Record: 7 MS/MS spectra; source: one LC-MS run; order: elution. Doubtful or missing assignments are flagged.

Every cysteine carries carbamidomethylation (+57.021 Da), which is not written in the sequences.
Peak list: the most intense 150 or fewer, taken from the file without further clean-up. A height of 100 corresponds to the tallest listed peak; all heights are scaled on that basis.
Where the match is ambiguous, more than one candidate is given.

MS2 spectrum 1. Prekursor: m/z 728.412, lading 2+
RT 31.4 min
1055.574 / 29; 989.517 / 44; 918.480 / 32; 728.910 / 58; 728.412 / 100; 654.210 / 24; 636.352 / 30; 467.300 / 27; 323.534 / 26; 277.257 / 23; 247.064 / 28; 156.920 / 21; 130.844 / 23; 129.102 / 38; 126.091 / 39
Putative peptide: KGPALAIQSGDK[+42.0106]TK
Assignment confidence: tentative
Close rivals: KGPALAIQSGDKTK[+42.0106] (speculative)
Matched peaks for the first candidate: 126.091 (imm. K(ac)-NH3); 129.102 (y1-H2O); 467.300 (b5); 728.412 (p^2); 728.910 (p^2 13C); 918.480 (y8); 989.517 (y9)

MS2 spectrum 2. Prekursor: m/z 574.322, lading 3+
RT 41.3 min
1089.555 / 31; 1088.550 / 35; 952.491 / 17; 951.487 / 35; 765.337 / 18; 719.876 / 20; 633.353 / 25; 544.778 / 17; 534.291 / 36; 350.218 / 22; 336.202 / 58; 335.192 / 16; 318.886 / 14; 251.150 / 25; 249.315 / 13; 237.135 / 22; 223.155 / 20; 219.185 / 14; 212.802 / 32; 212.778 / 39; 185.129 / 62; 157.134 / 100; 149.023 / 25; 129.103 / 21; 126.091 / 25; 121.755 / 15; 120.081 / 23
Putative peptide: ALVVHIHGGGFVAQTSK
Assignment confidence: good
Matched intensity: 72%
Matched peaks: 120.081 (imm. F); 129.103 (y1-H2O); 157.134 (a2); 185.129 (b2); 223.155 (int(HI-CO)); 237.135 (int(VH)); 251.150 (int(HI)); 335.192 (y3); 336.202 (int(VVH)); 350.218 (int(VHI)); 534.291 (y5); 544.778 (y11^2); 633.353 (y6); 951.487 (y10); 952.491 (y10 13C); 1088.550 (y11); 1089.555 (y11 13C)

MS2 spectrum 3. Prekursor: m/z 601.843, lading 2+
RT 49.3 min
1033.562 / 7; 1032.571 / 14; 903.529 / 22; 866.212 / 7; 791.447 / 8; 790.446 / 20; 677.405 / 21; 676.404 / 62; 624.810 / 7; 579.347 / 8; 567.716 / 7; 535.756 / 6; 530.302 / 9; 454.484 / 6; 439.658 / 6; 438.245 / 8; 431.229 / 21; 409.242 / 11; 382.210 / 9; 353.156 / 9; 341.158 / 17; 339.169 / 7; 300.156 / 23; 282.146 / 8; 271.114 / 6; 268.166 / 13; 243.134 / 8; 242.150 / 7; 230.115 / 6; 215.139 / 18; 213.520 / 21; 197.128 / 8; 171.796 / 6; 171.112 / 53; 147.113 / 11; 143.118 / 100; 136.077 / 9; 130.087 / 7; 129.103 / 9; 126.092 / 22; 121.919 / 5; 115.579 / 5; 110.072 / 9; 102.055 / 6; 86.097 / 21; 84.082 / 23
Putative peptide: AVELNPK[+42.0106]YVK
Assignment confidence: firm
Matched intensity: 76%
Matched peaks: 84.082 (imm. K-NH3); 86.097 (imm. L/I); 102.055 (imm. E); 126.092 (imm. K(ac)-NH3); 129.103 (y1-H2O); 130.087 (y1-NH3); 136.077 (imm. Y); 143.118 (a2); 147.113 (y1); 171.112 (b2); 215.139 (int(EL-CO)); 243.134 (int(EL)); 268.166 (int(PK[+42.0106])); 282.146 (b3-H2O); 300.156 (b3); 382.210 (int(NPK[+42.0106])); 409.242 (y3); 431.229 (int(PK[+42.0106]Y)); 579.347 (y4); 676.404 (y5); 677.405 (y5 13C); 790.446 (y6); 791.447 (y6 13C); 903.529 (y7); 1032.571 (y8)

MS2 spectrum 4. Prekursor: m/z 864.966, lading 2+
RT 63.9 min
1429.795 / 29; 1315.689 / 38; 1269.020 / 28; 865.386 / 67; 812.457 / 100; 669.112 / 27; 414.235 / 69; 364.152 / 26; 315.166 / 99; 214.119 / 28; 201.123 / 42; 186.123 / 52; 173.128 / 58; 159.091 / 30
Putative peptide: TVNVVQFEPNK[+42.0106]GAVGK
Assignment confidence: fair
Close rivals: TVNVVQFEPNKGAVGK[+42.0106] (speculative)
Matched peaks for the first candidate: 173.128 (a2); 186.123 (y2-H2O); 201.123 (b2); 214.119 (int(VN)); 315.166 (b3); 414.235 (b4); 812.457 (y8); 1315.689 (y12)

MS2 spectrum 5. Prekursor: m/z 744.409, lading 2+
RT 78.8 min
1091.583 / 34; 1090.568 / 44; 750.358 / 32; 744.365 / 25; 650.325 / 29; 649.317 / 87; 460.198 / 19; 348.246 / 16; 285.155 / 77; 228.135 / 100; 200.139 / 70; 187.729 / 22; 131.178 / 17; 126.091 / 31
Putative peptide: NLGIGK[+42.0106]ITPFEEK
Assignment confidence: good
Matched intensity: 78%
Matched peaks: 126.091 (imm. K(ac)-NH3); 200.139 (a2); 228.135 (b2); 285.155 (b3); 649.317 (y5); 650.325 (y5 13C); 750.358 (y6); 1090.568 (y9)

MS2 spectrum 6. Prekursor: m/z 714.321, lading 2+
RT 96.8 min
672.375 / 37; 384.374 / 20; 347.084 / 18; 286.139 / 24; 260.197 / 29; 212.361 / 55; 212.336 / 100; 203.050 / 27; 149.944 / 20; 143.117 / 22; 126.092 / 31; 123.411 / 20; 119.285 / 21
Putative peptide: [+42.0106]-CDK[+42.0106]EFM[+15.9949]WALK
Assignment confidence: tentative
Close rivals: CDK[+42.0106]EFM[+15.9949]WALK[+42.0106] (speculative)
Matched peaks for the first candidate: 126.092 (imm. K(ac)-NH3); 143.117 (imm. K(ac)); 203.050 (b1); 260.197 (y2)

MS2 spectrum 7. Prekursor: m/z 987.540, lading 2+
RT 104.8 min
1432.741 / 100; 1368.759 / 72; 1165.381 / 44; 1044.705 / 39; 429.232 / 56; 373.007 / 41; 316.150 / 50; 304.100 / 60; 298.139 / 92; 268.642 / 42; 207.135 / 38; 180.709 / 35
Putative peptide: DTVLLPQTSFPM[+15.9949]K[+42.0106]LLGR
Assignment confidence: tentative
Matched peaks: 298.139 (b3-H2O); 316.150 (b3); 429.232 (b4); 1368.759 (y12-CH4SO); 1432.741 (y12)

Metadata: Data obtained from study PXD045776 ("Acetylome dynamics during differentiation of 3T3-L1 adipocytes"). The sample was prepared from Mus musculus. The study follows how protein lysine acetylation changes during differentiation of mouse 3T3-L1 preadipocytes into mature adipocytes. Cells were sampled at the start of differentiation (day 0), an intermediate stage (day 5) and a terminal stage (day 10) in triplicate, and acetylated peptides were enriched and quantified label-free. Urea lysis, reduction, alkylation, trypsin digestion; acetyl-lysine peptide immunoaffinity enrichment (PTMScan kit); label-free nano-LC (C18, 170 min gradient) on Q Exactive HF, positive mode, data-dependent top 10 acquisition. Sample conditions: strain: 3T3-L1; material: differentiating adipocyte cells; extract: acetyl-lysine peptide immunoaffinity enrichment. The proteins were cleaved with trypsin. The mass spectrometer used for acquisition was Q Exactive HF.